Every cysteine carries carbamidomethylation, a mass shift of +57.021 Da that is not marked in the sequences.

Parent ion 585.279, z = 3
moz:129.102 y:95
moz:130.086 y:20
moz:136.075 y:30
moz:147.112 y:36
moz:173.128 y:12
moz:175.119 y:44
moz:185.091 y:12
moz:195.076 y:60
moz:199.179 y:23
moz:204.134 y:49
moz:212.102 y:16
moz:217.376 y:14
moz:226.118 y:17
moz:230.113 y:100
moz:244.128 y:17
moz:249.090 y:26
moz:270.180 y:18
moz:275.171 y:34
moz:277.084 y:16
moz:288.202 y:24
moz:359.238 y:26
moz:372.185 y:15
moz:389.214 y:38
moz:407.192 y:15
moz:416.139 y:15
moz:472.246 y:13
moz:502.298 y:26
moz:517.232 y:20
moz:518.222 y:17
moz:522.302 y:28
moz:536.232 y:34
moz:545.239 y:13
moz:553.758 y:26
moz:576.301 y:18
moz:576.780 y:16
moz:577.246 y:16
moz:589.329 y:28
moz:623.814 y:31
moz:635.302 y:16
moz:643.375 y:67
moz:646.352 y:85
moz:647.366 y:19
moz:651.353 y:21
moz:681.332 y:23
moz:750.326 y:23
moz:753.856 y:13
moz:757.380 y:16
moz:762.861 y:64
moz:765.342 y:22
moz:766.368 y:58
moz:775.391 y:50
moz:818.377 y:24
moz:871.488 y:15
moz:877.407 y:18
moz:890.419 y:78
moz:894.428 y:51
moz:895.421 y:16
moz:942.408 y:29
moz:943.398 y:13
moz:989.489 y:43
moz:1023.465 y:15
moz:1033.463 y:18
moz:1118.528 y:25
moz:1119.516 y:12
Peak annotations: y1 +K 147.112, y2 +G 204.134, y3 +A 275.171, y4 +N 389.214, y5 +L 502.298, y6 +S 589.329, y7 +G 646.352, y8 +E 775.391, y9 +D 890.419, y10 +V 989.489, y11 +E 1118.528, y12²⁺ +K 623.814, y13²⁺ +D 681.332, y14²⁺ +Y 762.861, b2 +TQ 230.113, b6 765.342, y1-H2O 129.102, y1-NH3 130.086, y4-NH3 372.185, y8-H2O 757.380, y14-H2O²⁺ 753.856, y15-NH3²⁺ 818.377, b2-H2O 212.102, internal-DK 244.128, internal-YDK 407.192, internal-YDKE 536.232, imm Y 136.075
Candidates: {"TQYDKEVDEGSLNAGK": "99%"}
Formula: C73H116N20O30 | Theoretical neutral mass: 1752.8166 Da | Bond coverage: 14 of 15 | Species: Mus musculus | Precursor neutral mass: 1752.815 Da | Order taken from the database: T1-Q2
Likely interfering peptide: M[+15.9949]EQDEYALR [z=2] - y1 175.119, b2 277.084, y2 288.202, y3 359.238, y4 522.302, y6 766.368, y7 894.428, y8 1023.465

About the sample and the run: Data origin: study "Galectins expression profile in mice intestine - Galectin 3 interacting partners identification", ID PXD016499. The sample material stems from Mus musculus. Experimental condition: strain: C57BL/6; material: jejunum enterocytes. The digest was prepared with trypsin. The data were collected using HCD fragmentation.